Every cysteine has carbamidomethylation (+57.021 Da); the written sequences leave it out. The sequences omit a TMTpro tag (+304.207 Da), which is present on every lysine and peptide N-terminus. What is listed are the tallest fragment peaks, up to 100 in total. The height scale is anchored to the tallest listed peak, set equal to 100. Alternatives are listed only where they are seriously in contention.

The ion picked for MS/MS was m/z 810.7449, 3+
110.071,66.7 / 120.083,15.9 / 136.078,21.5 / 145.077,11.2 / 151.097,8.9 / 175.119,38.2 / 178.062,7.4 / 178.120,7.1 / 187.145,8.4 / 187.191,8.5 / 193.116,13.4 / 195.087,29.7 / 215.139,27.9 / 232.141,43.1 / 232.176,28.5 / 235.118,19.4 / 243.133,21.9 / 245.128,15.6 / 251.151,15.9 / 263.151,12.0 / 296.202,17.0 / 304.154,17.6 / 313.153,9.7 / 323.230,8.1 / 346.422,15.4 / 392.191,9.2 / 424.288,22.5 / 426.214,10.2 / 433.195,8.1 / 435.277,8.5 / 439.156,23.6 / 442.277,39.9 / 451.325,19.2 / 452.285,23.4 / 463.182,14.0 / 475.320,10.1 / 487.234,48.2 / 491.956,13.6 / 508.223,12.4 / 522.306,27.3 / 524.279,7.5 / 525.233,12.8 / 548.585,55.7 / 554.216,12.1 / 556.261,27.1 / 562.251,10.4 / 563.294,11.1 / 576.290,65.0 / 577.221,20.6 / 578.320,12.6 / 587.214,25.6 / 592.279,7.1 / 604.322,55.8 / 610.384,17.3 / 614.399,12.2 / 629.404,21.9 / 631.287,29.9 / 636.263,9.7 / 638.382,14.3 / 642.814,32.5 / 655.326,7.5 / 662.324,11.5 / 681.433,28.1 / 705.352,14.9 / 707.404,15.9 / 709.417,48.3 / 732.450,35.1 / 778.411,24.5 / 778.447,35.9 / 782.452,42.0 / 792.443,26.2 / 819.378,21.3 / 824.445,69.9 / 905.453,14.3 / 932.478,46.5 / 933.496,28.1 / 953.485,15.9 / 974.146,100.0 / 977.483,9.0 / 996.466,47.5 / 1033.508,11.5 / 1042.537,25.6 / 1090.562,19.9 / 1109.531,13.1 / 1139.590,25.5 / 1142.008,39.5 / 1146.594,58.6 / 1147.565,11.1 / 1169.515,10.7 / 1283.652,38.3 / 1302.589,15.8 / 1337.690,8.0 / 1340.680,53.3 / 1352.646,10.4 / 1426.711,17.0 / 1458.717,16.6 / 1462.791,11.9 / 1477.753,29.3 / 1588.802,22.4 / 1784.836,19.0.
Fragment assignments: 824.445 [b5], 110.071 [imm H], 1146.594 [y10], 1340.680 [y12], 709.417 [b4], 932.478 [y8], 232.141 [y2], 1283.652 [y11], 175.119 [y1], 642.814 [b9++], 1477.753 [y13], 439.156 [int DEHG], 452.285 [b1], 424.288 [a1], 819.378 [y7], 1090.562 [b7], 953.485 [b6], 120.083 [imm F], 905.453 [b14-H2O++], 578.320 [b3-H2O], 662.324 [y12-NH3++], 1033.508 [y9], 1147.565 [b8]
Best hit: FSGIDEHGHLTIDTELEGR
Chance of being right: 99%
Modifications: only the fixed ones; Monoisotopic mass: 2429.2148 Da; Cleavages seen: 12 of 18; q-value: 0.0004; Species: Homo sapiens; Order taken from the database: S2-I4, D13-E17

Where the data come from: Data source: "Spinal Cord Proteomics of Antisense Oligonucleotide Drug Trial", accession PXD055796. The sample was prepared from Homo sapiens. Sample conditions: run type: fraction series; material: spinal cord tissue; extract: high-pH reversed-phase peptide fraction; fraction: 58. Enzymatic digestion was performed using trypsin. MS/MS on Orbitrap Astral, fragmentation by HCD.